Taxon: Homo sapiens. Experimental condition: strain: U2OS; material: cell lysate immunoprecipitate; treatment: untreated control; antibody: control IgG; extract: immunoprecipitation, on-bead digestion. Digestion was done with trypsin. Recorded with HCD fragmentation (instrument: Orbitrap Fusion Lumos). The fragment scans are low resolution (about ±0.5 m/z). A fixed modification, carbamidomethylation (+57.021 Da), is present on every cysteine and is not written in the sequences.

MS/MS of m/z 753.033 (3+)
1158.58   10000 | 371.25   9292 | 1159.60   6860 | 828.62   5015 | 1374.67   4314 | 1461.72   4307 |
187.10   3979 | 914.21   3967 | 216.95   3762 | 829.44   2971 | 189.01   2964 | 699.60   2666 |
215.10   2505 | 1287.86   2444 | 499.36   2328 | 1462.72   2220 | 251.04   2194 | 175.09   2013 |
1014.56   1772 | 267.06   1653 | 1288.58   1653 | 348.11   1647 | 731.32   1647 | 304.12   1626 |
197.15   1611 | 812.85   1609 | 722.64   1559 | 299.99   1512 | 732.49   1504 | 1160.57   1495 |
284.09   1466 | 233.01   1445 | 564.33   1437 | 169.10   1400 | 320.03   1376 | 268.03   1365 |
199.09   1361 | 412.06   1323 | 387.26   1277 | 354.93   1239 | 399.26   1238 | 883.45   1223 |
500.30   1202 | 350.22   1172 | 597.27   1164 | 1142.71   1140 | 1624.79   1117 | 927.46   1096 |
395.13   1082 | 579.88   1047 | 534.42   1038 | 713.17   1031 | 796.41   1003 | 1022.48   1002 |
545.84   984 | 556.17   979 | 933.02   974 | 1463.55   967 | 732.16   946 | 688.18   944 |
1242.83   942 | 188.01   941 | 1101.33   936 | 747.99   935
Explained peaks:
y1 175.09
a2 187.10
b2-H2O 197.15
b2 215.10
b3-H2O 284.09
y6(2+) 350.22
y3 371.25
y4 499.36
y11(2+) 579.88
y13(2+) 688.18
y14(2+) 731.32
b7 796.41
y15(2+) 812.85
y7 828.62
y7 isotope 829.44
b8 883.45
y17(2+) 914.21
y8 927.46
y9 1014.56
y19(2+) 1022.48
y11 1158.58
y11 isotope 1159.60
y13 1374.67
y14 1461.72
y14 isotope 1462.72
y15 1624.79
Top hit: LTSESDYSSEGSSVESLKPVR
Conf.: 0.99
Modified residues: none
Formula: C94H153N25O39
Theoretical neutral mass: 2256.0758 Da
Matched intensity: 58%
Backbone bonds with an ion: 13 of 20
Protein match: Ankyrin repeat domain-containing protein 11 (ANKRD11, Q6UB99)
Order taken from the database: L1-T2, S3-E4, S5-D6, S9-E10, G11-S12, S16-L17, P19-V20